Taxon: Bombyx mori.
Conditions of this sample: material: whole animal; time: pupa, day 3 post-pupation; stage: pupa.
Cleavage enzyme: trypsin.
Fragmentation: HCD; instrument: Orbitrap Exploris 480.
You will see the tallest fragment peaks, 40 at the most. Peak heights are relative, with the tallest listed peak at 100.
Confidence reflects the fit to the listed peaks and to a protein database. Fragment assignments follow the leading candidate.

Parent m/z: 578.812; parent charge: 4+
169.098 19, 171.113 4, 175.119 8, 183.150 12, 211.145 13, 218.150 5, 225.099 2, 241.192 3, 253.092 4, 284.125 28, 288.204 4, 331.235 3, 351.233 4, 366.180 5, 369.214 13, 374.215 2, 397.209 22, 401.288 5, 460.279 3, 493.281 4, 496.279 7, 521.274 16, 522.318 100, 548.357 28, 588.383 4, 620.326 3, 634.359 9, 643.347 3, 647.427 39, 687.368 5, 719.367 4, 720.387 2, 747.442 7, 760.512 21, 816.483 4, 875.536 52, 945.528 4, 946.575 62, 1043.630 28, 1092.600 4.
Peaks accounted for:
- 218.150: y_2 +AK
- 331.235: y_3 +I
- 460.279: y_4 +E
- 351.233: y_6^2+ +IK
- 816.483: y_7 +D
- 945.528: y_8 +E
- 1092.600: y_9 +F
- 620.326: y_10^2+ +M[+15.9949]
- 719.367: y_12^2+ +PT
- 521.274: b_4
- 634.359: b_5 +I
- 747.442: b_6 +L
- 687.368: y_12-64^2+
- 241.192: a_2
- 493.281: a_4
Candidates:
#1 [+42.0106]-LLDHILQPTM[+15.9949]FEDIKEIAK (prob. 40%)
Neutral mass: 2311.219 Da